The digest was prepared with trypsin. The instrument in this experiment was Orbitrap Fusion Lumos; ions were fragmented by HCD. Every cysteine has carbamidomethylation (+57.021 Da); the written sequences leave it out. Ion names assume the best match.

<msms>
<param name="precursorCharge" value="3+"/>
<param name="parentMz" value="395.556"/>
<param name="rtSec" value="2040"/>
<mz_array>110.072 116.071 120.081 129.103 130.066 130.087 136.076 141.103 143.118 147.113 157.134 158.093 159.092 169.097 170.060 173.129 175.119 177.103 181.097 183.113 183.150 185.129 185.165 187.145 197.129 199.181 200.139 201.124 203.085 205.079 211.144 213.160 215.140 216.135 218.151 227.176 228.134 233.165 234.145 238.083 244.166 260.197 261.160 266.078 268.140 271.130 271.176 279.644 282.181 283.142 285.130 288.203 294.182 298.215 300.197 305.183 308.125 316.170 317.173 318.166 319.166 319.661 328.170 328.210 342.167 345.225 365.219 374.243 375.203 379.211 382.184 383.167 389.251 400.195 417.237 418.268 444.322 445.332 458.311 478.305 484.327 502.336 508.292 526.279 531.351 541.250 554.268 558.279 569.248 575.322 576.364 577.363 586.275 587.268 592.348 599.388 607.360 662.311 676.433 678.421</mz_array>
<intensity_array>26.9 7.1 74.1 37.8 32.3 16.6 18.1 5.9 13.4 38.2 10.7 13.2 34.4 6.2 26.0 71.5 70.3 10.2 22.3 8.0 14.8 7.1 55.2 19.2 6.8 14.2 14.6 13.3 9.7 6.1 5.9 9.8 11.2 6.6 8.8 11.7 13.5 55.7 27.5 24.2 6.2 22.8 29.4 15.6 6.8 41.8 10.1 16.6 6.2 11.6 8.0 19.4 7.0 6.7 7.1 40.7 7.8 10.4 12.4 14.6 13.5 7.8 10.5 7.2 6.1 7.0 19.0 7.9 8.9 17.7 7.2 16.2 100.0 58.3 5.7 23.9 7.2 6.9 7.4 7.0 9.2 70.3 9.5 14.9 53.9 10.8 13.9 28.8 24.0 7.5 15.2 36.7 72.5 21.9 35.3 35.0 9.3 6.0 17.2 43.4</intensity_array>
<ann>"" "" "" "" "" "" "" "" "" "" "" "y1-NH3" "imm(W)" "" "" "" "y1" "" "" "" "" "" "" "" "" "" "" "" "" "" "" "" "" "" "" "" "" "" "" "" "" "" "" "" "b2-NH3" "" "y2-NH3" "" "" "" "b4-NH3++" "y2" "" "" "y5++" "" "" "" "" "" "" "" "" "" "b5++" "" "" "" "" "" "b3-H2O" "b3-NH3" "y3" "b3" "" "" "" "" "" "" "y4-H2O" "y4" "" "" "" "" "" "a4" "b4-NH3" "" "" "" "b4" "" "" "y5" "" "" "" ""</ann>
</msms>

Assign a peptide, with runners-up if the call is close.
QRDWPLTLR
Match probability: 0.99

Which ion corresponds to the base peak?
For m/z 389.251, the assignment is y3: the last 3 residues (TLR), charge 1+.

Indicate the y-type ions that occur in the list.
y1, y2, y3, y4 and y5.